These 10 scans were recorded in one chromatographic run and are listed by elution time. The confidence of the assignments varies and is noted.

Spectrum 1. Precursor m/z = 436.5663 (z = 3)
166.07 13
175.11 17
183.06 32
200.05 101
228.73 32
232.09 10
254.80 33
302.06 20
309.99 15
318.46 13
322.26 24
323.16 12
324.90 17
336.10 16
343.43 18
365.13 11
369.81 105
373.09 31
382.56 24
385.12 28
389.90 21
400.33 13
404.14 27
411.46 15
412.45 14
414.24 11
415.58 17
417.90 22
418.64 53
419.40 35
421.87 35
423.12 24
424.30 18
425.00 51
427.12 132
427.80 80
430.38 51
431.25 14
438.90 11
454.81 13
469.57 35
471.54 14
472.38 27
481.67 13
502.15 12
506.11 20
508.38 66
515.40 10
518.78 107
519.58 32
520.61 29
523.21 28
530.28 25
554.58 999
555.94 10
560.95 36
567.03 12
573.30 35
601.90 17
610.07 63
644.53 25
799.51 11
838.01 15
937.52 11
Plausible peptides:
1. AQAVTEAQPVHR as its M+1 isotope, 99%
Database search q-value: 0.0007
Fragment matches: 183.06 -> b2-NH3 | 200.05 -> b2 | 254.80 -> y4 2+ | 369.81 -> y10 3+ | 418.64 -> y7 2+ | 430.38 -> parent-H2O 3+ | 508.38 -> y4 | 518.78 -> y9 2+ | 554.58 -> y10 2+

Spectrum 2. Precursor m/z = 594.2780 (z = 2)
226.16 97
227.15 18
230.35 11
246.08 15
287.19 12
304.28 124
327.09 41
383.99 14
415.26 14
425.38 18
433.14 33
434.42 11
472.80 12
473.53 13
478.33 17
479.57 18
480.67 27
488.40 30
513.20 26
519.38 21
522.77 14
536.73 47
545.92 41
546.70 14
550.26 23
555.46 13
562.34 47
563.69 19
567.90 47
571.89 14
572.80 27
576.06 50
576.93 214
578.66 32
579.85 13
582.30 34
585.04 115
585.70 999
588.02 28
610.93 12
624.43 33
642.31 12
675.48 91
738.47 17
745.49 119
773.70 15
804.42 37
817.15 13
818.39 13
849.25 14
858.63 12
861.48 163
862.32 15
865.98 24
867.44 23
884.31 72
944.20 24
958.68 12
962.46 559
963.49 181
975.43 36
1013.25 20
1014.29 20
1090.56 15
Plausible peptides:
1. PQTGEELEER, 99%
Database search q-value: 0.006
Fragment matches: 226.16 -> b2 | 304.28 -> y2 | 327.09 -> b3 | 433.14 -> y3 | 513.20 -> b5 | 545.92 -> y9 2+ | 585.70 -> parent-H2O 2+ | 624.43 -> b6-H2O | 675.48 -> y5 | 804.42 -> y6 | 861.48 -> y7 | 862.32 -> y7 M+1 | 867.44 -> b8-NH3 | 884.31 -> b8 | 962.46 -> y8 | 963.49 -> y8 M+1

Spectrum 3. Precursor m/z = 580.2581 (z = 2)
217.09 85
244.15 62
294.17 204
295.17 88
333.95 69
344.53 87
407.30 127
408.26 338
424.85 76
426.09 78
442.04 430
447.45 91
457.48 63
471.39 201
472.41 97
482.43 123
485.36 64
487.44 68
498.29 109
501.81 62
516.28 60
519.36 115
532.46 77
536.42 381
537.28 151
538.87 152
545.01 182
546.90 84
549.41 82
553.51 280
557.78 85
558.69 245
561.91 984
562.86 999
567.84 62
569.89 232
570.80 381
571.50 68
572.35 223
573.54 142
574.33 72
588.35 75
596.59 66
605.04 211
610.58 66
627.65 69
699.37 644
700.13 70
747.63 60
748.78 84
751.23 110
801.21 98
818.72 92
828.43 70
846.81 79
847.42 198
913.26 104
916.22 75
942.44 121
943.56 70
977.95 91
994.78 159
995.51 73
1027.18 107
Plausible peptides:
1. ESNEYQNFK as its M+1 isotope, 99%
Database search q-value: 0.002
Fragment matches: 217.09 -> b2 | 294.17 -> y2 | 408.26 -> y3 | 536.42 -> y4 | 537.28 -> y4 M+1 | 570.80 -> parent-H2O 2+ | 699.37 -> y5 | 751.23 -> b6 | 828.43 -> y6 | 847.42 -> b7-H2O | 942.44 -> y7 | 943.56 -> y7 M+1 | 995.51 -> b8-NH3

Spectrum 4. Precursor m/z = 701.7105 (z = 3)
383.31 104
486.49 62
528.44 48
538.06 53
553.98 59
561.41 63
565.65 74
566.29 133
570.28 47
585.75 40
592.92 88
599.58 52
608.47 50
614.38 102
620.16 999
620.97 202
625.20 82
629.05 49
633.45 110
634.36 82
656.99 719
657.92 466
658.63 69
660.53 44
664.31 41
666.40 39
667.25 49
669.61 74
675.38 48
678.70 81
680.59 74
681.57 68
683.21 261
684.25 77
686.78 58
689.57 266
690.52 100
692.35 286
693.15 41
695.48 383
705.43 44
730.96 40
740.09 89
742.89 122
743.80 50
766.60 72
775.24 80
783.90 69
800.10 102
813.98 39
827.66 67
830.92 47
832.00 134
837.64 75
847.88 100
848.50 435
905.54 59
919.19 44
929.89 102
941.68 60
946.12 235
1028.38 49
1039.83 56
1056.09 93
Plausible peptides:
1. EDYPIGDKRPELIISATGK as its M+1 isotope, 50%
2. something unlisted, 50%
Fragment matches: 592.92 -> y11 2+ | 620.16 -> y17 3+ | 656.99 -> y12 2+ | 675.38 -> b6 | 689.57 -> y7 | 690.52 -> y7 M+1 | 695.48 -> parent-H2O 3+ | 742.89 -> y14 2+ | 847.88 -> y16 2+ | 929.89 -> y17 2+

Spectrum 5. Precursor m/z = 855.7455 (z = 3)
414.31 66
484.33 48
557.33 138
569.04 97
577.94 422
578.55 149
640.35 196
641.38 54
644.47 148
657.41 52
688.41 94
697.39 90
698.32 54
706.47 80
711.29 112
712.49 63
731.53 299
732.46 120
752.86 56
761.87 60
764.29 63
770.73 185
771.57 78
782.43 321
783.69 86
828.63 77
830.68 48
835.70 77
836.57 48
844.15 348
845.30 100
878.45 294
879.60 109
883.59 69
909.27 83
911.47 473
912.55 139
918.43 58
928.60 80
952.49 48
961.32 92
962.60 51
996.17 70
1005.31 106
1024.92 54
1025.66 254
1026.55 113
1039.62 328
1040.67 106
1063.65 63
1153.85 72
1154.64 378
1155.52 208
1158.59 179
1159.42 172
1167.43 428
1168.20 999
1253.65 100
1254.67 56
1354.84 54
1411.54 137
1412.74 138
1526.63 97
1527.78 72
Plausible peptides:
1. AGERPEAAEKN[Deamidated]GTVEFFSSPIDGR, 80%
2. something unlisted, 20%
Fragment matches: 414.31 -> b4 | 557.33 -> y5 | 577.94 -> b11 2+ or y10 2+ | 640.35 -> b6 | 641.38 -> b6 M+1 | 644.47 -> y6 | 706.47 -> y13 2+ or b14 2+ | 711.29 -> b7 | 731.53 -> y7 | 732.46 -> y7 M+1 | 761.87 -> b15-H2O 2+ | 782.43 -> b8 | 844.15 -> b16 2+ | 878.45 -> y8 | 879.60 -> y8 M+1 | 909.27 -> b17-H2O 2+ | 911.47 -> b9 | 912.55 -> b9 M+1 | 952.49 -> b18-H2O 2+ | 961.32 -> b18 2+ | 996.17 -> b19-H2O 2+ | 1005.31 -> b19 2+ | 1025.66 -> y9 | 1026.55 -> y9 M+1 | 1039.62 -> b10 | 1040.67 -> b10 M+1 | 1154.64 -> y10 or b11 | 1158.59 -> b22-H2O 2+ | 1167.43 -> b22 2+ | 1253.65 -> y11 | 1254.67 -> y11 M+1 | 1354.84 -> y12 | 1411.54 -> y13 or b14 | 1526.63 -> y14 | 1527.78 -> y14 M+1

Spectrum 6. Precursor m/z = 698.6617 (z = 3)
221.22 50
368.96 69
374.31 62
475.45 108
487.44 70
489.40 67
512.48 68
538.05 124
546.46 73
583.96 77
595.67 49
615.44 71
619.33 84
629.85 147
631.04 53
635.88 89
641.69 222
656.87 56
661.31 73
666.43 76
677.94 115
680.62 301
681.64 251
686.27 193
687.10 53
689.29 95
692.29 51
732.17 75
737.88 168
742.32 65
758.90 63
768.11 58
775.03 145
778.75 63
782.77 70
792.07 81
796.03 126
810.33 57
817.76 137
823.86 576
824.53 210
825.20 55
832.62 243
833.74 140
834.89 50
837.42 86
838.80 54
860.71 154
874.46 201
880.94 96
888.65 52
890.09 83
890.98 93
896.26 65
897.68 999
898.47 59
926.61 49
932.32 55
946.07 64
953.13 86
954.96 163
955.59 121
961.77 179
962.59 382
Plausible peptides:
1. GIEFGDLGDDGKLDDATAAGR as its M+1 isotope, 99%
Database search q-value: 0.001
Fragment matches: 374.31 -> y4 | 475.45 -> y5 | 538.05 -> y11 2+ | 546.46 -> y6 | 619.33 -> b6 | 641.69 -> y19 3+ | 661.31 -> y7 | 737.88 -> y15 2+ | 823.86 -> y17 2+ | 860.71 -> b17 2+ | 897.68 -> y18 2+ | 953.13 -> y19-H2O 2+ | 961.77 -> y19 2+

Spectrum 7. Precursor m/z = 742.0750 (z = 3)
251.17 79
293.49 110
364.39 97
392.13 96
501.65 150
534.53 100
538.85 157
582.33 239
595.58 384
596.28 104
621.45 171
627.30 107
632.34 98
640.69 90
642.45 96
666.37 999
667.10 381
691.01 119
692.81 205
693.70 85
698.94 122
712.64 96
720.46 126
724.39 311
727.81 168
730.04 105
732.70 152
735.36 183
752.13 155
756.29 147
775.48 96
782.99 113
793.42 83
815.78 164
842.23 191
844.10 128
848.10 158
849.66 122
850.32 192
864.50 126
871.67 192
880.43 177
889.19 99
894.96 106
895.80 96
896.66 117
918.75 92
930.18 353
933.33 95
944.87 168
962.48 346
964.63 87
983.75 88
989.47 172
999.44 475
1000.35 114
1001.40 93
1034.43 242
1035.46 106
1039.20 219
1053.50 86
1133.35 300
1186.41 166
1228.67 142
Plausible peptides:
1. LLHDEGAILKVYDINPDAVK as its M+1 isotope, 99%
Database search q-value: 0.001
Fragment matches: 364.39 -> b10 3+ or b3 | 595.58 -> b11 2+ | 666.37 -> y18 3+ | 756.29 -> y7 | 848.10 -> b15 2+ | 896.66 -> b16 2+ | 930.18 -> y17 2+ | 962.48 -> b9 | 989.47 -> b18 2+ | 999.44 -> y18 2+ | 1034.43 -> y9 | 1035.46 -> y9 M+1 | 1039.20 -> b19 2+ | 1133.35 -> y10

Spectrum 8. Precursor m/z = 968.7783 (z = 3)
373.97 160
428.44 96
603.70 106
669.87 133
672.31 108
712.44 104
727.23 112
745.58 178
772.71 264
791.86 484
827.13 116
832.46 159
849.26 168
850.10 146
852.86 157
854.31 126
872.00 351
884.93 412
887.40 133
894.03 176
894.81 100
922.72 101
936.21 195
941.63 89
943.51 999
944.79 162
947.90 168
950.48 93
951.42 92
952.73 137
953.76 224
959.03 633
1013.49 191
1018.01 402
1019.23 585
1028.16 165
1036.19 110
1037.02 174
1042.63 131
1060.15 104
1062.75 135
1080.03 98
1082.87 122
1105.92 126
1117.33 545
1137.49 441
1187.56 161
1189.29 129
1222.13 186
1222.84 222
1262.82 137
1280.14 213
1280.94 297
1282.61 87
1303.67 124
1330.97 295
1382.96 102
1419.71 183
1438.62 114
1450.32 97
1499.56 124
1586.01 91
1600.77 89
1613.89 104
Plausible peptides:
1. IEHGQSYVGAEEDGQWVWSDVADTPK as its M+1 isotope, 90%
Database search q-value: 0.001
Fragment matches: 727.23 -> y7-H2O | 791.86 -> b15-H2O 2+ | 832.46 -> y8 | 884.93 -> b16-H2O 2+ | 894.03 -> b16 2+ | 943.51 -> b17 2+ | 1018.01 -> y9 | 1080.03 -> b19 2+ | 1117.33 -> y10 | 1137.49 -> b20 2+ | 1222.84 -> b22 2+ | 1262.82 -> y23 2+ | 1280.14 -> b23 2+ | 1303.67 -> y11 | 1330.97 -> y24 2+ or b24 2+

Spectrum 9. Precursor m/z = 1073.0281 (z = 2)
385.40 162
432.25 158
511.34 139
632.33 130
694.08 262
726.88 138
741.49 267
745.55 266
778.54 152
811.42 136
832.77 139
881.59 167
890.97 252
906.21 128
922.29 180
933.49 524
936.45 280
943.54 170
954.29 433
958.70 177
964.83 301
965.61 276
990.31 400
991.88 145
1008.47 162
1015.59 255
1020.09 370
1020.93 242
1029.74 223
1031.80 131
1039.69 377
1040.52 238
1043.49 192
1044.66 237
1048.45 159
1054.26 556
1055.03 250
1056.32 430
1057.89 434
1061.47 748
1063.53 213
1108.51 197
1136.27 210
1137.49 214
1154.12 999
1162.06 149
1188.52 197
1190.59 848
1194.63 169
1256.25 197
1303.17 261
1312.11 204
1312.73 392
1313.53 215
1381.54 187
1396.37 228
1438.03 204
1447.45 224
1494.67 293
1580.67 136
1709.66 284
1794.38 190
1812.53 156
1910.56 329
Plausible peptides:
1. AEYAYDQLEAGTSLEAVVSK as its M+1 isotope, 99%
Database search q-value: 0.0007
Fragment matches: 432.25 -> y4 | 632.33 -> y6 | 745.55 -> y7 | 890.97 -> y17 2+ | 933.49 -> y9 | 936.45 -> b8-H2O | 954.29 -> b8 | 990.31 -> y10 | 1043.49 -> y11-H2O | 1061.47 -> y11 | 1063.53 -> parent-H2O 2+ | 1136.27 -> b10-H2O | 1137.49 -> b10-NH3 | 1154.12 -> b10 | 1190.59 -> y12 | 1312.73 -> b12 | 1381.54 -> b13-H2O | 1494.67 -> b14-H2O | 1709.66 -> y16 | 1910.56 -> b18

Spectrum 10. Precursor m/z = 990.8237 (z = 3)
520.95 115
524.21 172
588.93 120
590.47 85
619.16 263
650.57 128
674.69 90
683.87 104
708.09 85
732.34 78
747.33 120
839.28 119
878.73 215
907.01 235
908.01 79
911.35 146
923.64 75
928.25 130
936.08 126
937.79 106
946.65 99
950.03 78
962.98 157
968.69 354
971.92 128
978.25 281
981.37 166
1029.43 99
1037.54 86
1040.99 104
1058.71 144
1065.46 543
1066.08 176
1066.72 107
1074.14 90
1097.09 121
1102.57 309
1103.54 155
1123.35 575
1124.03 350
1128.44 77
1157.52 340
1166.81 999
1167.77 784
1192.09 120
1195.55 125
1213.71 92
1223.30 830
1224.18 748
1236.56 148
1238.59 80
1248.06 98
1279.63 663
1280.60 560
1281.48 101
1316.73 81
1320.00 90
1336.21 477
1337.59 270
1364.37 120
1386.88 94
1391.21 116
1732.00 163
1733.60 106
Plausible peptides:
1. TPVIILSDGM[Oxidation]IGQMMEPVEFNYRPSK as its M+2 isotope, 95%
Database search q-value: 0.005
Fragment matches: 520.95 -> y8 2+ | 524.21 -> b5 | 650.57 -> y5 | 747.33 -> y6-NH3 | 878.73 -> y14 2+ | 907.01 -> y15 2+ | 911.35 -> y7 | 1029.43 -> b19 2+ | 1065.46 -> y18 2+ | 1123.35 -> y19 2+ | 1128.44 -> a11 | 1157.52 -> y20-H2O 2+ | 1166.81 -> y20 2+ | 1195.55 -> b12-H2O | 1213.71 -> b12 | 1223.30 -> y21 2+ | 1236.56 -> y10 | 1279.63 -> y22 2+ | 1320.00 -> b23 2+ | 1336.21 -> y23 2+

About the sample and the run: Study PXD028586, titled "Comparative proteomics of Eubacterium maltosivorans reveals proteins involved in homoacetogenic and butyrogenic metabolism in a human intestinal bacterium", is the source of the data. The sample under study is from Eubacterium maltosivorans. The sample: material: cells; time: late exponential phase. The digest was prepared with trypsin. Spectra were acquired by CID fragmentation; the instrument was LTQ Orbitrap. Fragment m/z values are accurate only to about 0.5.